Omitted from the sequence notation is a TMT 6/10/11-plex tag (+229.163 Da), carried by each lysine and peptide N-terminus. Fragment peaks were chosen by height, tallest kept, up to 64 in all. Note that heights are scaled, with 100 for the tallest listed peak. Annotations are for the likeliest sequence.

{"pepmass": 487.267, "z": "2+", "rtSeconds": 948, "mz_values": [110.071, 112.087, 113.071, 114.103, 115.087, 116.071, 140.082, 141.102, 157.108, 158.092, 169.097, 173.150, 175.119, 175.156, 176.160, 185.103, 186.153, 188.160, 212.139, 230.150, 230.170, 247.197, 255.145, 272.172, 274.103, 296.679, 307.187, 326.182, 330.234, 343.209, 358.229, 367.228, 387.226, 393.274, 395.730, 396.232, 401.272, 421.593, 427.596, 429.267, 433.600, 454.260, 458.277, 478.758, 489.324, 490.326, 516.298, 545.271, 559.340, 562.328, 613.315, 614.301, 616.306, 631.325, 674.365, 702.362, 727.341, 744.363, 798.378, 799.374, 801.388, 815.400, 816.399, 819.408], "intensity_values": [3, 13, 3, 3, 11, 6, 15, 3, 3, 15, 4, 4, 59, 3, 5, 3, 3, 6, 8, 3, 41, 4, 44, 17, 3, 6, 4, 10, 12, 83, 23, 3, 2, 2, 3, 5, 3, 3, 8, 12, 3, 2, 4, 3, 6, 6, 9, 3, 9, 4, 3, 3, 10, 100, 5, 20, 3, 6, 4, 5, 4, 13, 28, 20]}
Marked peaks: b4 = 631.325, y3 = 343.209, y1 = 175.119, y2-NH3 = 255.145, cleaved tag = 230.170, b1 = 358.229, b5 = 702.362, y2 = 272.172, y1-NH3 = 158.092, immonium R-NH3 = 112.087, b2 = 429.267, a1 = 330.234, y6 = 616.306, y3-NH3 = 326.182, b3 = 516.298, a5 = 674.365, int. AP = 169.097, y5 = 545.271, b4-NH3 = 614.301, int. ASD = 274.103, b4-H2O = 613.315, int. AP-CO = 141.102, a2 = 401.272, y1-H2O = 157.108, precursor-NH3++ = 478.758
Call: QASDAPR [near certain]
PTMs: only the fixed ones | Elemental formula: C37[13C]4H69N12[15N]O14 | Monoisotopic mass: 972.5191 Da | Matched intensity: 68% | From protein: Guanidino acid hydrolase, mitochondrial (AGMAT, Q9BSE5) | Order not shown by the fragments: none

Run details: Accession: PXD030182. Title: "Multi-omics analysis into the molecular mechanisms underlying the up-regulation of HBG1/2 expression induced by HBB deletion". The sample derives from Homo sapiens. Experimental condition: strain: HUDEP2; material: cells; mixed conditions: wild type and HBB knockout. The proteins were cleaved with trypsin. Which instrument and fragmentation? LTQ Orbitrap and HCD.